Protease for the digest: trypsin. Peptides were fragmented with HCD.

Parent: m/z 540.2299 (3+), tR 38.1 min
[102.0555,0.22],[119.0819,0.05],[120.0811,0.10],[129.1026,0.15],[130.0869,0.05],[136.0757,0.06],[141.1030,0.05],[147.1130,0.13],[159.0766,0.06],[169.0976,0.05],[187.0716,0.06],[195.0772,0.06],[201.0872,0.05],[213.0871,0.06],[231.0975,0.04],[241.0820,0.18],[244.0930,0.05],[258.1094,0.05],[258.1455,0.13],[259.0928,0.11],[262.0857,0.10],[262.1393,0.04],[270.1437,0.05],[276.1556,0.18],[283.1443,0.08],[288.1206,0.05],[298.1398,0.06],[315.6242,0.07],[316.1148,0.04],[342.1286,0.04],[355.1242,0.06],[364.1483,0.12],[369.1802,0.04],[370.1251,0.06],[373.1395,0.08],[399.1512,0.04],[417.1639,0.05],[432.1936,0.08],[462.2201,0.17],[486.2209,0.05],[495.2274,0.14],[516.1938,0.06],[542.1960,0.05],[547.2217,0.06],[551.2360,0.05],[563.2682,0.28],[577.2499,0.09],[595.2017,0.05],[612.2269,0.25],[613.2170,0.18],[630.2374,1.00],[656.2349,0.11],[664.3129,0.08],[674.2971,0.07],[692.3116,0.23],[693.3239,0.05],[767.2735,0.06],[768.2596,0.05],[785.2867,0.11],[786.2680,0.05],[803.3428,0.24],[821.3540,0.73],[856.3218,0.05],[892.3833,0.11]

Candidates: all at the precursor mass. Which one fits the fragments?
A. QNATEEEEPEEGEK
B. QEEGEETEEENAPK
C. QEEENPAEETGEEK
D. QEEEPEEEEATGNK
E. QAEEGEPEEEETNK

C, that is, QEEENPAEETGEEK. Matched fragment ions of the b and y series: 3 for A, 2 for B, 11 for C, 3 for D and 1 for E.

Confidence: almost certain
Peak annotations:
| m/z | ion |
|---|---|
| 147.11 | y1 |
| 276.16 | y2 |
| 462.22 | y4 |
| 563.27 | y5 |
| 692.31 | y6 |
| 821.35 | y7 |
| 892.38 | y8 |
| 495.23 | y9++ |
| 258.11 | b2 |
| 516.19 | b4 |
| 630.24 | b5 |
| 129.10 | y1-H2O |
| 130.09 | y1-NH3 |
| 258.15 | y2-H2O |
| 674.30 | y6-H2O |
| 803.34 | y7-H2O |
| 486.22 | y9-H2O++ |
| 241.08 | b2-NH3 |
| 370.13 | b3-NH3 |
| 612.23 | b5-H2O |
| 613.22 | b5-NH3 |
| 141.10 | internal PA-CO |
| 159.08 | internal TG |
| 169.10 | internal PA |
| 187.07 | internal GE |
| 201.09 | internal AE |
| 213.09 | internal ET-H2O |
| 231.10 | internal ET |
| 244.09 | internal EN |
| 259.09 | internal EE |
| 288.12 | internal ETG |
| 298.14 | internal PAE |
| 316.11 | internal GEE |
| 417.16 | internal EETG |
| 102.06 | imm. E |